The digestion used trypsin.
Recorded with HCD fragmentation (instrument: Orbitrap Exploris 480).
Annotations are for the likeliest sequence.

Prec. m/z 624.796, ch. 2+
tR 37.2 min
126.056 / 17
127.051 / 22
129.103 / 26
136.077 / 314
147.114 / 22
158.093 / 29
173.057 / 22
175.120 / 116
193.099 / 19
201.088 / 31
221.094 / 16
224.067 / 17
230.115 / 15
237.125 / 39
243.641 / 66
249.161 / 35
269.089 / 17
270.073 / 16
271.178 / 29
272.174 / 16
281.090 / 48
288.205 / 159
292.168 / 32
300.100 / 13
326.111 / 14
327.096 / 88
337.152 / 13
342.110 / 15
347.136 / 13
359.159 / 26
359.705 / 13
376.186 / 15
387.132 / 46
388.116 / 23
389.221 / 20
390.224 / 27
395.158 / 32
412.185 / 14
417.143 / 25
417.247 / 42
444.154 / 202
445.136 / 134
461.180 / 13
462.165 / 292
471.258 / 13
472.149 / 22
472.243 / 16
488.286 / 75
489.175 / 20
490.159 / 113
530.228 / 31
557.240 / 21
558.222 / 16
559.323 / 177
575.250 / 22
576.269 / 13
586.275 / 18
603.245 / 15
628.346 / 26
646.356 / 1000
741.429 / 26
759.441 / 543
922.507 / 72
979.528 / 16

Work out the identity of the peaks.
175.120 y1+
288.205 y2+
417.247 y3+
488.286 y4+
559.323 y5+
646.356 y6+
759.441 y7+
922.507 y8+
979.528 y9+
173.057 b2+
270.073 b3+
327.096 b4+
490.159 b5+
603.245 b6+
158.093 y1-NH3+
271.178 y2-NH3+
471.258 y4-NH3+
628.346 y6-H2O+
741.429 y7-H2O+
472.149 b5-H2O+
462.165 a5+
575.250 a6+
193.099 internal-GY-CO
201.088 internal-AE
221.094 internal-GY
230.115 internal-SAA
359.159 internal-SAAE
136.077 immonium Y

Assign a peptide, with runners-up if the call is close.
* DGN[Ammonia-loss]GYISAAELR (prob. 90%)

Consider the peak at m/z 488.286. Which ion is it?
At m/z 488.286: y4+, corresponding to the last 4 residues (AELR), charge 1+.

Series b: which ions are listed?
b2, b3, b4, b5 and b6.